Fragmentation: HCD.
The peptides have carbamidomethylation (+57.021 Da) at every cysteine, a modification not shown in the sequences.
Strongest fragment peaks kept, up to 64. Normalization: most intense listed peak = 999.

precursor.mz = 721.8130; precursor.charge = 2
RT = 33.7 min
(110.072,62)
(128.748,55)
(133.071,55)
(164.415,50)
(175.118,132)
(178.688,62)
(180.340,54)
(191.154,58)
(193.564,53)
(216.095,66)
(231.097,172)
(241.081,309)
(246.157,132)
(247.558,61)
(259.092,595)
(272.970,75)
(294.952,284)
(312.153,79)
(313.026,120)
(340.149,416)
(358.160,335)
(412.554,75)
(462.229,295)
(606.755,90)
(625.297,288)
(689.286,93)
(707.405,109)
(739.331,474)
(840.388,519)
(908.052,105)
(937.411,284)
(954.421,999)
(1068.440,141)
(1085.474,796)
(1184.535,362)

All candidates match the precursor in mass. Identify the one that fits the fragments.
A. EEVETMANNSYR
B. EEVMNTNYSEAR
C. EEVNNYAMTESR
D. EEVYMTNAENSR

B
Matched b and y ions by option: 5 for A, 12 for B, 5 for C and 5 for D.

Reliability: 99%
Fragment assignments:
- 175.118: y1+
- 231.097: a2+
- 241.081: b2-H2O+
- 246.157: y2+
- 259.092: b2+
- 340.149: b3-H2O+
- 358.160: b3+
- 462.229: y4+
- 625.297: y5+
- 739.331: y6+
- 840.388: y7+
- 937.411: y8-NH3+
- 954.421: y8+
- 1068.440: b9+
- 1085.474: y9+
- 1184.535: y10+